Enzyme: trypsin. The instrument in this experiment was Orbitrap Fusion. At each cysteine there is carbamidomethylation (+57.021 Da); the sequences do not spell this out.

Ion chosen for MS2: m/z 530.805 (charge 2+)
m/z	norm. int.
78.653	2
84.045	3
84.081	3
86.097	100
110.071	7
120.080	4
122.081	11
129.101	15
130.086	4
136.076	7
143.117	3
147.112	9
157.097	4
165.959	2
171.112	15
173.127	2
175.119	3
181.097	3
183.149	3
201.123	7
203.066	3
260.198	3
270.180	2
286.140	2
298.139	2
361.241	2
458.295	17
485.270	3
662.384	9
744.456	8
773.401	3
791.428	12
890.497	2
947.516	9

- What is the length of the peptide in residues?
  Residue count: 10.

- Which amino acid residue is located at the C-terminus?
  Lysine, K.

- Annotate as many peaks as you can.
  86.10 imm(L/I)
458.30 y4
171.11 b2
129.10 y1-H2O
791.43 y7
947.52 y9
662.38 y6
147.11 y1
120.08 imm(F)
130.09 y1-NH3
157.10 internal GV
84.05 imm(E-H2O)
84.08 imm(K-NH3)
143.12 a2
260.20 y2
890.50 y8
361.24 y3
270.18 b3
286.14 internal GVE

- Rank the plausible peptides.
  IGVEGFPTIK
Chance of being right: 99%

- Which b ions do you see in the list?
  b2 and b3.